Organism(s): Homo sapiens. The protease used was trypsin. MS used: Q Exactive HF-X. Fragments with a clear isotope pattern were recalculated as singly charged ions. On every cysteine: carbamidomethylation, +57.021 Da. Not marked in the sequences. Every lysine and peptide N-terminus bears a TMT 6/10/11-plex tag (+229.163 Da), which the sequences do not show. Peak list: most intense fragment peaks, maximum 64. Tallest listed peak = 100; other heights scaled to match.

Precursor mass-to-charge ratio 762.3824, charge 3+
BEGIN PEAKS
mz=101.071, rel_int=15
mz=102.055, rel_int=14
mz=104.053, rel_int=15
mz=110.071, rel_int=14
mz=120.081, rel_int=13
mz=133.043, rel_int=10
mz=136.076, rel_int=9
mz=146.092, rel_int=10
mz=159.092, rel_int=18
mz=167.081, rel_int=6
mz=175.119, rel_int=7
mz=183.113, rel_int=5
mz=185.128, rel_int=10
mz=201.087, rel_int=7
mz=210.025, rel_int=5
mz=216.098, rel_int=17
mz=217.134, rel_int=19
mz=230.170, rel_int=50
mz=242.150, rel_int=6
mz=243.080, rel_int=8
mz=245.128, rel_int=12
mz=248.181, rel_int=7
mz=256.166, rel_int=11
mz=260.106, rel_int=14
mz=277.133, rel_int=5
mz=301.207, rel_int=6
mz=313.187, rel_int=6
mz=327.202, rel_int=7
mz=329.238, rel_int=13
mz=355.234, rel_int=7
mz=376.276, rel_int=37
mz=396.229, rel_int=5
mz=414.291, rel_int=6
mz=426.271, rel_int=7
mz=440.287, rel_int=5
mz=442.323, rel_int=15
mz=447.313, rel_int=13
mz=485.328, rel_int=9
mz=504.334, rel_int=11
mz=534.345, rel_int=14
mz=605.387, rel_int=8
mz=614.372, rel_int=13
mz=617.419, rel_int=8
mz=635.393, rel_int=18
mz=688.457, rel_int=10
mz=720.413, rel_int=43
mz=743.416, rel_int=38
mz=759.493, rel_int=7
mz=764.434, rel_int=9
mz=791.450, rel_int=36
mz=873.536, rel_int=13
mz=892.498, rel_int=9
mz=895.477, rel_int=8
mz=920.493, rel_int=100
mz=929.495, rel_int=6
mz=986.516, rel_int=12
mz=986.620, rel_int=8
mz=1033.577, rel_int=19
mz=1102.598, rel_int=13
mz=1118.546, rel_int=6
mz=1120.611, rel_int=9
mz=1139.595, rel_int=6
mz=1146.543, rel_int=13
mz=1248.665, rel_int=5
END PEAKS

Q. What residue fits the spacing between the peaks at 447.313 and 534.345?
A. Difference 87.032, in line with serine (S) (residue mass 87.032).

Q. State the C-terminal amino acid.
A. The residue is lysine (K).

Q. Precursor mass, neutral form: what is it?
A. The neutral mass is 2284.125 Da, from (m/z − 1.00728) × 3.

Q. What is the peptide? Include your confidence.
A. ALAEEWGCPFMETSAK
Chance of being right: 0.99
Next best: none

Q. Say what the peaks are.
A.
102.06 → E immonium
104.05 → M immonium
120.08 → F immonium
133.04 → C(cam) immonium
159.09 → W immonium
230.17 → whole tag
301.21 → b1
376.28 → y1
414.29 → b2
447.31 → y2
485.33 → b3
534.35 → y3
614.37 → b4
635.39 → y4
743.42 → b5
764.43 → y5
895.48 → y6
929.50 → b6
986.52 → b7
1118.55 → a8
1139.60 → y8
1146.54 → b8

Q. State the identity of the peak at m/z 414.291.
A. The ion b2 accounts for m/z 414.291: the first 2 residues (AL), charge 1+.

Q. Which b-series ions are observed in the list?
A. b1, b2, b3, b4, b5, b6, b7 and b8.